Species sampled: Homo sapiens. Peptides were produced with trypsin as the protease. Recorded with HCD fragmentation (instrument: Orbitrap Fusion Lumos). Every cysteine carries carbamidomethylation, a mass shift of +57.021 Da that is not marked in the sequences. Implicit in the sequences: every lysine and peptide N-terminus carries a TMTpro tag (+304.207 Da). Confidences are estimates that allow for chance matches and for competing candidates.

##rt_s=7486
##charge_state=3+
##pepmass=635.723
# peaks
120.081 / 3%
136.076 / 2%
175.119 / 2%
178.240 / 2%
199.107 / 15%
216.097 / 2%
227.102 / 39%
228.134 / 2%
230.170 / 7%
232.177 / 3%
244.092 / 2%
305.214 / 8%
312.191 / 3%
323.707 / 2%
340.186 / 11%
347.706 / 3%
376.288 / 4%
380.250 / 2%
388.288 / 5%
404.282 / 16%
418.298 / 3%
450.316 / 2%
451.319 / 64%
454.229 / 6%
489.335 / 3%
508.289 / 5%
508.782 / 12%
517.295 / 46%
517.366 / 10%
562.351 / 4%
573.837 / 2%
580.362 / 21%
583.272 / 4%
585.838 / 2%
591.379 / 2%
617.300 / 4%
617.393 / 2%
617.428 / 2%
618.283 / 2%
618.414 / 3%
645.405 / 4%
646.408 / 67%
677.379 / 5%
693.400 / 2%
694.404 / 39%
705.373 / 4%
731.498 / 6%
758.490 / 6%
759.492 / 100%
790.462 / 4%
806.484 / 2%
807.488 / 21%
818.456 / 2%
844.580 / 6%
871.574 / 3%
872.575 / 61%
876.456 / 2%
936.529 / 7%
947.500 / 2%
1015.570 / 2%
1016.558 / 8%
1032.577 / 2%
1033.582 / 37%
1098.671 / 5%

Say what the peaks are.
int PE-CO: 199.107
int NE-CO: 216.097
int PE: 227.102
int LN: 228.134
int NE: 244.092
cleaved tag: 305.214
int IPE: 340.186
y3^2: 347.706
a1: 376.288
b1: 404.282
y1: 451.319
int PELN: 454.229
y6-H2O^2: 508.289
y6-NH3^2: 508.782
y6^2: 517.295
b2: 517.366
y2-H2O: 562.351
y7^2: 573.837
y2: 580.362
int PELNE: 583.272
a3: 618.414
b3: 646.408
y3-NH3: 677.379
y3: 694.404
a4: 731.498
b4: 759.492
y4-NH3: 790.462
y4: 807.488
a5: 844.580
b5: 872.575
y5: 936.529
y6-H2O: 1015.570
y6-NH3: 1016.558
y6: 1033.582
b7: 1098.671

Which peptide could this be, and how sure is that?
* VLELIPELNEK (99%)

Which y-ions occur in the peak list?
y1, y2, y3, y4, y5, y6 and y7.

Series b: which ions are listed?
b1, b2, b3, b4, b5 and b7.

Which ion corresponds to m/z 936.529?
m/z 936.529 is assigned as y5, that is, the last 5 residues (ELNEK), charge 1+.